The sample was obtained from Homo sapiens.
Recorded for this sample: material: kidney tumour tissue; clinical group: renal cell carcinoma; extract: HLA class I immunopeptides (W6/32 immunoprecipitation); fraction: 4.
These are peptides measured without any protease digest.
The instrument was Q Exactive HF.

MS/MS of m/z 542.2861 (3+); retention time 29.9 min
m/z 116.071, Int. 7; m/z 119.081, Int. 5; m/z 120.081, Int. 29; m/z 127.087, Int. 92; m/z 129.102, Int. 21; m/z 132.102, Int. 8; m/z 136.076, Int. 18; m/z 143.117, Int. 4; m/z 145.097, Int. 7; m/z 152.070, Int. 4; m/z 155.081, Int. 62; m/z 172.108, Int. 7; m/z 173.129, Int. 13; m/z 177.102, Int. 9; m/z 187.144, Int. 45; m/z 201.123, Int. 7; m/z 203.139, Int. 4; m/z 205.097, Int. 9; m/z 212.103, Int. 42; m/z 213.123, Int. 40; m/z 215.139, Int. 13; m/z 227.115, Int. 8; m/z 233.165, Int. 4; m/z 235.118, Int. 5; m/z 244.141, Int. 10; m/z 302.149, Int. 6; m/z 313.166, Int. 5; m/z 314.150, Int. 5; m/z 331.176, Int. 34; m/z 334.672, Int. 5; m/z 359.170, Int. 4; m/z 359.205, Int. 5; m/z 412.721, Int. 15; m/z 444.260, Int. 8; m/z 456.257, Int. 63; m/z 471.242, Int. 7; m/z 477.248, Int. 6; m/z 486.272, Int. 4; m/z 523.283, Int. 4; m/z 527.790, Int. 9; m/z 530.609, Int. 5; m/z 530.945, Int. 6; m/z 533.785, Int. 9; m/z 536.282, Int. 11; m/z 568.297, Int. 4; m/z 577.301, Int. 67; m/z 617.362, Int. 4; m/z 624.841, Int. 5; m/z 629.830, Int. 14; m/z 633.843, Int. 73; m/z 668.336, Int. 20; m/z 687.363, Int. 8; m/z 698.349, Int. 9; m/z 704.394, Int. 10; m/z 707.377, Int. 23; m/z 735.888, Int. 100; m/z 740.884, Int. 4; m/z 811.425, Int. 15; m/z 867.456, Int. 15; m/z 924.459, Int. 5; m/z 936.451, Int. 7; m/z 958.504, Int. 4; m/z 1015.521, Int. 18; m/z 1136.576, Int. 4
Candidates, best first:
  GPGFLSIERPDSRPP (confidence 0.99)
Precursor mass error: -0.3 ppm
Backbone bonds with an ion: 13 of 14
Observed mass: 1623.836 Da
Fragment assignments:
* 116.071 = y1+
* 213.123 = y2+
* 456.257 = y4+
* 668.336 = y6+
* 334.672 = y6++
* 412.721 = y7++
* 477.248 = y8++
* 533.785 = y9++
* 577.301 = y10++
* 633.843 = y11++
* 707.377 = y12++
* 735.888 = y13++
* 523.283 = y14+++
* 155.081 = b2+
* 212.103 = b3+
* 359.170 = b4+
* 527.790 = b10++
* 936.451 = y8-NH3+
* 1136.576 = y10-NH3+
* 568.297 = y10-H2O++
* 624.841 = y11-H2O++
* 698.349 = b13-NH3++
* 127.087 = a2+
* 331.176 = a4+
* 536.282 = p-H2O+++
* 173.129 = int. LS-CO
* 177.102 = int. GF-CO
* 201.123 = int. LS
* 205.097 = int. GF
* 244.141 = int. SR
* 302.149 = int. PGF
* 120.081 = immonium F